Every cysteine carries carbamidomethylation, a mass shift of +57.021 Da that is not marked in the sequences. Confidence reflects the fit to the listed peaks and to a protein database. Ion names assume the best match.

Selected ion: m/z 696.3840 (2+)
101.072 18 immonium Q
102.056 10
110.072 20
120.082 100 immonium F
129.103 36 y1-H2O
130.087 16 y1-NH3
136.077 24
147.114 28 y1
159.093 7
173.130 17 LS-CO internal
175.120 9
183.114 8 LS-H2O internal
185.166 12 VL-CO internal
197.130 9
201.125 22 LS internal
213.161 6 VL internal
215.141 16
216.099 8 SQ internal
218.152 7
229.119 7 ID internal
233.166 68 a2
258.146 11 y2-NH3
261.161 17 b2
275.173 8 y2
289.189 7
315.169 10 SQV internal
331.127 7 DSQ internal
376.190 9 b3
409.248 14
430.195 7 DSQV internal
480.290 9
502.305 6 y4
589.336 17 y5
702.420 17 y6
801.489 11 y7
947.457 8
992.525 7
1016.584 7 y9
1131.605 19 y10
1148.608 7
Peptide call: FIDSQVLSNLQK (99%)
Monoisotopic mass: 1390.7456 Da | Share of listed intensity explained: 76% | Backbone bonds with an ion: 8 of 11 | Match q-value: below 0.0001 | Species: Candida albicans

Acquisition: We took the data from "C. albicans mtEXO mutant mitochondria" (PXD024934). The origin of the sample is Candida albicans. The sample: material: isolated mitochondria; extract: FASP trypsin digest. enzyme=trypsin. Mass spectrometer: LTQ Orbitrap Elite. Fragmentation method: HCD.